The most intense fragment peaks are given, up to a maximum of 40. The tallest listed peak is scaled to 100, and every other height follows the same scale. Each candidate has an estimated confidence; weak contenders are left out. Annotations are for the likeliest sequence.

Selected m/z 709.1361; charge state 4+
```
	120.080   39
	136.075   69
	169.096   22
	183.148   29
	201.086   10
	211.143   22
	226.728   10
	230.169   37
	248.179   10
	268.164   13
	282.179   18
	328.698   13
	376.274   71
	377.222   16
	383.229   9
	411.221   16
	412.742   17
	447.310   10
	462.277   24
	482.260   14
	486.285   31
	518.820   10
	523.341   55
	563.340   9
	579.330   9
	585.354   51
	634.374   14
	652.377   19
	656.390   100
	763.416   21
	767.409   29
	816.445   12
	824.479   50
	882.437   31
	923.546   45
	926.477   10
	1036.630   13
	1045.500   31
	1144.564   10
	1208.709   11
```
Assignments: 376.274 y1 +K(tmt), 523.341 y2 +F, 652.377 y3 +E, 767.409 y4 +D, 882.437 y5 +D, 1045.500 y6 +Y, 1144.564 y7 +V, 486.285 b3 +(tmt)-ANA, 585.354 b4 +V, 656.390 b5 +A, 824.479 b7 +PA, 923.546 b8 +V, 1036.630 b9 +I, 1208.709 b11 +AT, 634.374 y3-H2O, 169.096 internal-AP, 183.148 internal-PL-CO, 201.086 internal-AE, 211.143 internal-PL, 268.164 internal-VAP, 282.179 internal-PLA, 383.229 internal-IATP, 411.221 internal-PLAE, 482.260 internal-PLAEA, 120.080 F immonium, 136.075 Y immonium, 230.169 tag ion
Call: (tmt)-ANAVAPAVIATPLAEAVYDDEFK(tmt)
Posterior probability: 99%
Mods: a TMT 6/10/11-plex tag on the N-terminus and a TMT 6/10/11-plex tag on K23
Elemental formula: C124[13C]8H207N27[15N]2O39
Matched intensity: 83%
Backbone bonds with an ion: 14 of 22
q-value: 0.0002
Source protein: Tropinone reductase homolog At1g07440 (At1g07440, P0DKI3)
Species: Arabidopsis thaliana
Precursor neutral mass: 2832.515 Da

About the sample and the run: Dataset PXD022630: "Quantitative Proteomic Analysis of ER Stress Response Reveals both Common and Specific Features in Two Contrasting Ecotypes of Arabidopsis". In terms of species, the sample is from Arabidopsis thaliana. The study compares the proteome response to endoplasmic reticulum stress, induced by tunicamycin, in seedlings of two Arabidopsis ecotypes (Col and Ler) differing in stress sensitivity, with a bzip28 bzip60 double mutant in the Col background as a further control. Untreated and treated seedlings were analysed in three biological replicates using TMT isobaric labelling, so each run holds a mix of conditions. Experimental condition: material: whole seedlings. Protease for the digest: trypsin. The mass spectrometer used was Q Exactive, with HCD as the fragmentation method.